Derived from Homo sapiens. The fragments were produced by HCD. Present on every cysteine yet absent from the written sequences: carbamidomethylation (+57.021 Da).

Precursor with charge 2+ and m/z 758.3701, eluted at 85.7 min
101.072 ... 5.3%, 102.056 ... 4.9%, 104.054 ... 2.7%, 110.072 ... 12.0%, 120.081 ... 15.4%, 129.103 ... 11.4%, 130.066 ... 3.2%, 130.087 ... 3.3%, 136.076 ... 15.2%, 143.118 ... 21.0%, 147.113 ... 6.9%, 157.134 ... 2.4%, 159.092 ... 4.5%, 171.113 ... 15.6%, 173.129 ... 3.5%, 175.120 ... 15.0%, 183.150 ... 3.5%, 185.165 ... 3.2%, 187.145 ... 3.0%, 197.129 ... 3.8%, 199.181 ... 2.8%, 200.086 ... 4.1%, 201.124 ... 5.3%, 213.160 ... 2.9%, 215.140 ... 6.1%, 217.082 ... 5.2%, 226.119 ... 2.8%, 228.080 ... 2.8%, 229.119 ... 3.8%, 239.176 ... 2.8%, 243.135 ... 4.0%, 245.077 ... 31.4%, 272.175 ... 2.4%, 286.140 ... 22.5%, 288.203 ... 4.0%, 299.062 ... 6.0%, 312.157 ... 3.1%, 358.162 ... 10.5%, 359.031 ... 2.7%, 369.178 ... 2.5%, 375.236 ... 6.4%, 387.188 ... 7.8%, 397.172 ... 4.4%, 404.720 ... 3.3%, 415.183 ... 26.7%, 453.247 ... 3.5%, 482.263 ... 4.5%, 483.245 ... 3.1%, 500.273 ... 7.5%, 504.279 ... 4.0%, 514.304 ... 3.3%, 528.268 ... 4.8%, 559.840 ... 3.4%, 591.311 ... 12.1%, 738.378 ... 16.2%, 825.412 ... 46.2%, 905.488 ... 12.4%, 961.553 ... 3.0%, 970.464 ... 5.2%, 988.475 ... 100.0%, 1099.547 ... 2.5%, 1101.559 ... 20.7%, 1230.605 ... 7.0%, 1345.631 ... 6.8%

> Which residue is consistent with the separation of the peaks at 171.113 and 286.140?
A residue mass of 115.027, that of aspartate (D), matches the observed gap of 115.027.

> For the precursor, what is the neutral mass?
It comes to 1514.726 Da, via (m/z − 1.00728) × 2.

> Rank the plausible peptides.
  GLDEIYSFSESLR: 99%

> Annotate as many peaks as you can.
{"102.056": "imm E", "120.081": "imm F", "136.076": "imm Y", "143.118": "a2", "171.113": "b2", "173.129": "int(SL-CO)", "175.120": "y1", "201.124": "int(SL)", "215.140": "int(EI-CO)", "217.082": "int(SE)", "229.119": "int(LD)", "243.135": "int(EI)", "245.077": "int(DE)", "286.140": "b3", "288.203": "y2", "358.162": "int(LDE)", "375.236": "y3", "387.188": "a4", "397.172": "b4-H2O", "415.183": "b4", "500.273": "a5", "504.279": "y4", "528.268": "b5", "591.311": "y5", "738.378": "y6", "825.412": "y7", "970.464": "y8-H2O", "988.475": "y8", "1101.559": "y9", "1230.605": "y10", "1345.631": "y11"}